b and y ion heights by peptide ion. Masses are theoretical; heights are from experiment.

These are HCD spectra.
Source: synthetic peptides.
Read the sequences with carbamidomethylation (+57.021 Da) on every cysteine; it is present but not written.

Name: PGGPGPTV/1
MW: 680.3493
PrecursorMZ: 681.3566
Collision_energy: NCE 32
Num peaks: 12
155.08 9 b_2
212.10 17 b_3
219.13 3 y_2
309.16 13 b_4
316.19 44 y_3
366.18 49 b_5
373.21 13 y_4
463.23 8 b_6
470.26 100 y_5
527.28 52 y_6
564.28 16 b_7
584.30 13 y_7

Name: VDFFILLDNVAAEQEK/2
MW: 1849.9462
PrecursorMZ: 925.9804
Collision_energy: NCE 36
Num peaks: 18
147.11 7 y_1
215.10 37 b_2
276.16 12 y_2
362.17 100 b_3
404.21 21 y_3
509.24 26 b_4
533.26 37 y_4
604.29 55 y_5
622.32 13 b_5
675.33 58 y_6
735.41 4 b_6
774.40 14 y_7
888.44 23 y_8
1003.47 38 y_9
1116.55 35 y_10
1229.64 30 y_11
1342.72 8 y_12
1489.79 3 y_13

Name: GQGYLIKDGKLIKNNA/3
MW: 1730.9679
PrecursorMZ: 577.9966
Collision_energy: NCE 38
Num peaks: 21
186.09 100 b_2
204.10 11 y_2
243.11 39 b_3
318.14 18 y_3
406.17 2 b_4
429.26 21 y_8^2
446.24 51 y_4
486.78 3 y_9^2
519.26 2 b_5
550.82 22 y_10^2
559.32 24 y_5
607.37 13 y_11^2
663.91 12 y_12^2
672.40 18 y_6
745.44 3 y_13^2
773.95 11 y_14^2
800.50 2 y_7
857.52 10 y_8
972.55 12 y_9
1100.64 15 y_10
1213.73 4 y_11

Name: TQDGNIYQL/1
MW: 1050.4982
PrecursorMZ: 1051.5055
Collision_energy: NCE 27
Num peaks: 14
230.11 16 b_2
260.16 12 y_2
345.14 12 b_3
402.16 3 b_4
423.22 16 y_3
516.20 41 b_5
536.31 2 y_4
629.29 100 b_6
650.35 1 y_5
707.37 1 y_6
792.35 30 b_7
822.40 3 y_7
920.41 16 b_8
950.46 1 y_8

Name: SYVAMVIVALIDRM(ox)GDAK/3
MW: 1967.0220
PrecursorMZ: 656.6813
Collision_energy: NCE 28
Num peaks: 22
147.11 3 y_1
218.15 16 y_2
251.10 70 b_2
350.17 24 b_3
421.21 9 b_4
517.77 1 y_9^2
552.25 2 b_5
553.29 3 y_10^2
602.82 8 y_11^2
651.32 2 b_6
659.36 24 y_12^2
693.33 7 y_6
708.90 29 y_13^2
774.42 41 y_14^2
808.36 3 y_7
809.94 100 y_15^2
859.47 95 y_16^2
921.45 5 y_8
1034.53 3 y_9
1105.57 6 y_10
1204.64 3 y_11
1317.72 1 y_12

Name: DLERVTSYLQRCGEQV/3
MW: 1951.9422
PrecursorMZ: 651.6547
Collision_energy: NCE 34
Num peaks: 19
118.09 37 y_1
229.12 46 b_2
246.14 8 y_2
401.21 2 b_7^2
514.26 8 b_4
613.33 4 b_5
681.36 22 b_11^2
714.38 6 b_6
748.34 12 y_6
761.38 7 b_12^2
789.89 16 b_13^2
801.41 37 b_7
854.41 100 b_14^2
862.92 22 y_14^2
876.40 16 y_7
918.44 34 b_15^2
964.47 30 b_8
989.48 6 y_8
1077.56 7 b_9

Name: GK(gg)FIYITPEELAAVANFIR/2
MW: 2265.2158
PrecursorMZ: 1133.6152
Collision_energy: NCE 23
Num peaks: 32
175.12 5 y_1
288.20 2 y_2
300.17 9 b_2
435.27 3 y_3
447.24 14 b_3
549.31 6 y_4
560.32 45 b_4
620.35 23 y_5
719.42 8 y_6
723.38 36 b_5
790.46 9 y_7
836.47 88 b_6
861.49 8 y_8
910.50 2 y_16^2
937.51 88 b_7
974.58 5 y_9
984.04 5 y_17^2
1103.62 4 y_10
1105.10 4 y_18^2
1163.61 1 b_9
1232.66 2 y_11
1292.65 2 b_10
1329.72 100 y_12
1405.74 4 b_11
1430.76 83 y_13
1476.77 4 b_12
1543.85 28 y_14
1547.81 3 b_13
1646.88 9 b_14
1706.91 29 y_15
1717.92 3 b_15
1967.06 3 y_17

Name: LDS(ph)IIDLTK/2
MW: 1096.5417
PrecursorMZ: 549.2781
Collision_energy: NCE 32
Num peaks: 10
147.11 44 y_1
229.12 42 b_2
248.16 29 y_2
361.24 20 y_3
396.12 12 b_3
476.27 58 y_4
589.36 100 y_5
702.44 26 y_6
869.44 22 y_7
984.46 29 y_8

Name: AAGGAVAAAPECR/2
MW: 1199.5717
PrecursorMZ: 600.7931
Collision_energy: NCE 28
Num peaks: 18
143.08 4 b_2
200.10 2 b_3
257.12 18 b_4
328.16 35 b_5
335.15 6 y_2
427.23 27 b_6
437.22 1 y_8^2
498.27 16 b_7
561.24 44 y_4
569.30 11 b_8
632.28 36 y_5
640.34 6 b_9
703.32 56 y_6
774.36 100 y_7
873.42 40 y_8
944.46 6 y_9
1001.48 3 y_10
1058.50 5 y_11

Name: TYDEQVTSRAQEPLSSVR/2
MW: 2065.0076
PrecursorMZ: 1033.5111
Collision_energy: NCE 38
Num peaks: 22
175.12 73 y_1
265.12 11 b_2
274.19 8 y_2
361.22 9 y_3
380.15 23 b_3
448.25 11 y_4
509.19 10 b_4
571.82 3 y_10^2
615.33 4 y_11^2
637.25 4 b_5
658.39 88 y_6
665.86 3 y_12^2
779.42 30 y_14^2
787.43 9 y_7
843.94 100 y_15^2
901.46 8 y_16^2
915.49 12 y_8
982.99 4 y_17^2
986.53 33 y_9
1080.50 7 b_9
1279.59 5 b_11
1408.63 25 b_12

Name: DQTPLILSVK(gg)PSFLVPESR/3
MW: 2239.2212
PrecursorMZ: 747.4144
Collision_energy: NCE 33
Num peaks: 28
175.12 4 y_1
244.09 48 b_2
244.63 2 y_4^2
262.15 8 y_2
345.14 16 b_3
391.19 1 y_3
488.25 55 y_4
516.28 7 y_9^2
555.28 4 b_5
587.31 19 y_5
637.35 10 y_10^2
668.36 3 b_6
686.88 1 y_11^2
700.40 15 y_6
730.40 3 y_12^2
781.45 2 b_7
786.94 3 y_13^2
843.48 2 y_14^2
847.47 9 y_7
934.50 12 y_8
948.55 8 y_16^2
999.08 2 y_17^2
1031.55 100 y_9
1033.56 5 b_18^2
1273.69 17 y_10
1372.76 6 y_11
1459.79 12 y_12
1572.87 6 y_13

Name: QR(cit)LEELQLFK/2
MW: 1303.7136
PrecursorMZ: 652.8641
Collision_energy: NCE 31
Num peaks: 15
147.11 39 y_1
286.15 14 b_2
294.18 61 y_2
399.24 5 b_3
407.27 38 y_3
510.29 10 y_8^2
535.32 30 y_4
648.41 41 y_5
657.32 3 b_5
770.40 1 b_6
777.45 70 y_6
898.46 2 b_7
906.49 80 y_7
1019.58 100 y_8
1176.66 2 y_9

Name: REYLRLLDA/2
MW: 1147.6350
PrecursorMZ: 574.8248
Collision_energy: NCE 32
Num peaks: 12
205.08 6 y_2
286.15 3 b_2
318.17 1 y_3
359.70 10 b_5^2
416.25 2 b_6^2
449.21 3 b_3
472.79 8 b_7^2
530.30 100 b_8^2
562.30 4 b_4
700.44 2 y_6
863.50 5 y_7
992.54 5 y_8

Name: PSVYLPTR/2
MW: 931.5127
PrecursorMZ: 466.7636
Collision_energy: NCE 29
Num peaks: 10
175.12 12 y_1
185.09 48 b_2
284.16 19 b_3
373.22 37 y_3
447.22 8 b_4
486.30 32 y_4
560.31 3 b_5
649.37 89 y_5
748.44 58 y_6
835.47 100 y_7